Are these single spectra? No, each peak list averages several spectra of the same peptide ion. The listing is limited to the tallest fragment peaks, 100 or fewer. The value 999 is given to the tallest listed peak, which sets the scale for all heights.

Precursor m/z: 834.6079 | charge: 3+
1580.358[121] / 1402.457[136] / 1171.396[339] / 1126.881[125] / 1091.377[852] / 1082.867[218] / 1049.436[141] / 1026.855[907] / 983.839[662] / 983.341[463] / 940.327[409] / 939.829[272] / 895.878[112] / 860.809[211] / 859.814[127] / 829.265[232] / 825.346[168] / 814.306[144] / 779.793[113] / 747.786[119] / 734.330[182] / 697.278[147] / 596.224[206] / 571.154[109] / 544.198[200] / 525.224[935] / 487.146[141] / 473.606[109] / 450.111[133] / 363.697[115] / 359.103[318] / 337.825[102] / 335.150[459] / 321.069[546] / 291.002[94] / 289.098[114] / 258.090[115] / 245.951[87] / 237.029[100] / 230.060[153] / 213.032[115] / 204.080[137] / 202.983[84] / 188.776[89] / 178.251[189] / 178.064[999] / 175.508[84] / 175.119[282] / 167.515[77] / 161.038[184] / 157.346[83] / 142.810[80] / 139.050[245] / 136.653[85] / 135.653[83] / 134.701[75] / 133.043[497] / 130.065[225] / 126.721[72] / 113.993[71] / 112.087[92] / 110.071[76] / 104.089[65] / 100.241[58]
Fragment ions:
| m/z | ion |
|---|---|
| 175.119 | y1 +R |
| 335.150 | y2 +C(cam) |
| 596.224 | y4 +TC(cam) |
| 697.278 | y5 +T |
| 779.793 | y11^2 |
| 859.814 | y12^2 +C(cam) |
| 939.829 | y13^2 +C(cam) |
| 983.341 | y14^2 +S |
| 1026.855 | y15^2 +S |
| 1091.377 | y16^2 +E |
| 1171.396 | y17^2 +C(cam) |
| 321.069 | b2 +C(cam)C(cam) |
| 450.111 | b3 +E |
| 1082.867 | y16-NH3^2 |
| 133.043 | a1 |
| 258.090 | PC(cam) internal |
| 289.098 | C(cam)Q internal |
| 112.087 | R-NH3 immonium |
| 940.327 | y13^2 M+1 |
| 983.839 | y14^2 M+1 |
Suggested sequence: C(cam)C(cam)ESSC(cam)C(cam)RPC(cam)C(cam)C(cam)QTTC(cam)C(cam)R
Estimated confidence: 99%
Elemental formula: C86H144N34O35S9
Calculated monoisotopic mass: 2500.8020 Da
Intensity explained: 49%
Cleavages seen: 11 of 17
From protein: Keratin-associated protein 4-5 (KRTAP4-5, Q9BYR2)

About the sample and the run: The origin of the sample is Homo sapiens. Method used for fragmentation: HCD.